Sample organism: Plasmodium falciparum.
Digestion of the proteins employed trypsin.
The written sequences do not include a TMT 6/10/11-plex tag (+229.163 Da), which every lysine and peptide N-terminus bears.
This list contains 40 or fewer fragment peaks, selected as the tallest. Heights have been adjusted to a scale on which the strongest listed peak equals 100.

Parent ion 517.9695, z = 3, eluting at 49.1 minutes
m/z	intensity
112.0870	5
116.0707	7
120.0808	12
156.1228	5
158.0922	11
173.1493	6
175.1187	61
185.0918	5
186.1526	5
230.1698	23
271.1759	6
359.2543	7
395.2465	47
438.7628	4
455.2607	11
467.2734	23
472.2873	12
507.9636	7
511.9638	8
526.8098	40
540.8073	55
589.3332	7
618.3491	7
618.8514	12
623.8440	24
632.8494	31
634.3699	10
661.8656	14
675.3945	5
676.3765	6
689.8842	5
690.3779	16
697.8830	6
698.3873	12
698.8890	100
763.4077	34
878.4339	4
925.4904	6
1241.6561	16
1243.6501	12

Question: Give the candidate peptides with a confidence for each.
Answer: SKDSGFPSIR
Certainty: 99%
Also possible: nothing close

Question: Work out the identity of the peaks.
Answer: {"175.1187": "y1", "472.2873": "y4", "676.3765": "y6", "763.4077": "y7", "878.4339": "y8", "618.3491": "y9^2", "395.2465": "b3^2", "438.7628": "b4^2", "467.2734": "b5^2", "540.8073": "b6^2", "589.3332": "b7^2", "632.8494": "b8^2", "158.0922": "y1-17", "271.1759": "y2-17", "455.2607": "y4-17", "623.8440": "b8-18^2", "511.9638": "parent-18^3", "185.0918": "internal PS", "112.0870": "imm(R-17)", "120.0808": "imm(F)", "230.1698": "cleaved tag"}